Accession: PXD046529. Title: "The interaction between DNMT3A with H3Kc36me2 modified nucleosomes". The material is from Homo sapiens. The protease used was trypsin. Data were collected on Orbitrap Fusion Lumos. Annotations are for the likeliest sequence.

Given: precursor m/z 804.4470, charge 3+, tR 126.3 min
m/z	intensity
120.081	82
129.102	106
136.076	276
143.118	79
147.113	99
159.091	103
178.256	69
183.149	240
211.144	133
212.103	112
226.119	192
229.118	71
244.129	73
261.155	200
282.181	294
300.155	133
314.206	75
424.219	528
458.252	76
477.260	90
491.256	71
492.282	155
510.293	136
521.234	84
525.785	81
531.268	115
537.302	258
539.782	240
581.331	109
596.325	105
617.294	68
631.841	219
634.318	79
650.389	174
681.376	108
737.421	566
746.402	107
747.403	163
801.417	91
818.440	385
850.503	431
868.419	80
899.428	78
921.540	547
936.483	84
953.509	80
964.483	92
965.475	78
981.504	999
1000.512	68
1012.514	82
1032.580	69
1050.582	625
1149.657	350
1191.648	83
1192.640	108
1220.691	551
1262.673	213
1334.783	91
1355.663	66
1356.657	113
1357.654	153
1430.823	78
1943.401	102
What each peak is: 129.102 [y1-H2O], 136.076 [Imm-Y], 147.113 [y1], 183.149 [internal PI-CO], 211.144 [internal PI], 229.118 [internal VE], 244.129 [y2-NH3], 261.155 [y2], 282.181 [internal PIA], 300.155 [internal AVE], 314.206 [internal LSL], 424.219 [y3], 491.256 [b8++], 510.293 [internal PIAVE], 521.234 [b4], 531.268 [b9-NH3++], 537.302 [y4], 539.782 [b9++], 581.331 [internal PIAVEA], 596.325 [b10++], 617.294 [b5-NH3], 631.841 [b11++], 634.318 [b5], 650.389 [y5], 681.376 [b12++], 737.421 [y6], 747.403 [b6], 801.417 [b7-NH3], 818.440 [b7], 850.503 [y7], 921.540 [y8], 953.509 [a8], 964.483 [b8-NH3], 981.504 [b8], 1032.580 [y9-H2O], 1050.582 [y9], 1149.657 [y10], 1191.648 [b10], 1220.691 [y11], 1262.673 [b11], 1430.823 [y13]
Peptide: YNGK[Carboxymethyl]LIAYPIAVEALSLIYNK
Conf.: 70%
Precursor neutral mass: 2410.319 Da